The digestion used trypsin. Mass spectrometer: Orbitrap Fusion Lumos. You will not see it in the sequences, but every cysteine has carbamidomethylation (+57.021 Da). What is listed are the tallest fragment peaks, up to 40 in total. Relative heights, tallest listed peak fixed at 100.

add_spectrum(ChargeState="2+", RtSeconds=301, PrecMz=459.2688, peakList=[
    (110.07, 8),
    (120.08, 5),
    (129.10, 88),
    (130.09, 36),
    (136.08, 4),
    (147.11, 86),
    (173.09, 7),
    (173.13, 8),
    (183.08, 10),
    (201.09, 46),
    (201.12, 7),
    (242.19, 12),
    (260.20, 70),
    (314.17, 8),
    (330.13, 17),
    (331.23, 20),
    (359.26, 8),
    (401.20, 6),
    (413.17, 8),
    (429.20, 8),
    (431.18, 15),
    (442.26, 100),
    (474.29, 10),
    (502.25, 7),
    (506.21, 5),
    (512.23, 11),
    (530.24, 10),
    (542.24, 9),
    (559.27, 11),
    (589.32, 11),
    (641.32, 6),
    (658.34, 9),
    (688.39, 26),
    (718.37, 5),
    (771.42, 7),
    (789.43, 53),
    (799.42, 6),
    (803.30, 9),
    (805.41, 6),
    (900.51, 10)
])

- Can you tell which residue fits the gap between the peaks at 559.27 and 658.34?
  The gap is 99.07, which matches valine (V), residue mass 99.07.

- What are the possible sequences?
  KTVDDVIK
Probability: 0.99

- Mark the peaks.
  {"y1": 147.11, "y2": 260.20, "y3": 359.26, "y4": 474.29, "y5": 589.32, "y6": 688.39, "y7": 789.43, "b5": 559.27, "b6": 658.34, "b7": 771.42, "y1-H2O": 129.10, "y1-NH3": 130.09, "y2-H2O": 242.19, "b5-NH3": 542.24, "b6-NH3": 641.32, "int VDD": 330.13, "int VDDV": 429.20, "int TVDD": 431.18}

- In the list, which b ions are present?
  b5, b6 and b7.